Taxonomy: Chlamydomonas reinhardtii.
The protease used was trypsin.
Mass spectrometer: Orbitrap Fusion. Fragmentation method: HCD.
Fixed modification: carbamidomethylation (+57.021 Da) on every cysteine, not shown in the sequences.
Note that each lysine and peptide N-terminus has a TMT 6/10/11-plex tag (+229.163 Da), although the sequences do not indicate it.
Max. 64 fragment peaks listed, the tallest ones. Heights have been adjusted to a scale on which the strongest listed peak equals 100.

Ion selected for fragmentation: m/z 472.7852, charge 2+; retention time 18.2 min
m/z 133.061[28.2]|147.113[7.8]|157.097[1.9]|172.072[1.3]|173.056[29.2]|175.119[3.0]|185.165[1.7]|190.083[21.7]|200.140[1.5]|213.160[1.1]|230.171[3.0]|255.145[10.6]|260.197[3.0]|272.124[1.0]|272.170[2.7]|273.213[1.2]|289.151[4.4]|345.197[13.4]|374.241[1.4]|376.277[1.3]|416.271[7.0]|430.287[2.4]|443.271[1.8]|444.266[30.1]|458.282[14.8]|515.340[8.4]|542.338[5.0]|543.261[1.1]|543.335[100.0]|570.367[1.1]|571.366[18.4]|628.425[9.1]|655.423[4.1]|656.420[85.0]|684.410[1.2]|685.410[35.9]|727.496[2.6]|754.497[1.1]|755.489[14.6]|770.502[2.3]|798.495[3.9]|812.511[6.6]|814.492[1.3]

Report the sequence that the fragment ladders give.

Charge 2+ and m/z 472.7852 put the neutral mass of the precursor at 943.556 Da.

Beginning at water plus a proton (19.018), read the y ions from the C-terminus:
y1 133.061: +114.043 = N
y2 190.083: +57.022 = G
y3 289.151: +99.068 = V
Last y ion to whole peptide (MH+): 655.41 = an unread stretch

b-ion series, N-terminus onward, starting at 1.007 (a proton):
b1 345.197: +344.190 = D with the terminal +229.16
b2 444.266: +99.069 = V
b3 543.335: +99.069 = V
b4 656.420: +113.085 = L/I
b5 755.489: +99.069 = V
b6 812.511: +57.022 = G
Delta (MH+ - H2O - last b): 114.04 = N

This spectrum was matched to DVVIVGN, which has a computed mass of 943.554 Da. The steps do not tell L from I, so the letters chosen there are not shown by the ladders.

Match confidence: 99%
Explained peaks: b3 = 543.34; b4 = 656.42; b2 = 444.27; y2-NH3 = 173.06; y1 = 133.06; y2 = 190.08; b5 = 755.49; b1 = 345.20; a4 = 628.43; a3 = 515.34; a2 = 416.27; b6 = 812.51; y3 = 289.15; cleaved tag = 230.17; a5 = 727.50; internal-VG = 157.10; internal-VI-CO = 185.17; y2-H2O = 172.07; internal-VI = 213.16; y3-NH3 = 272.12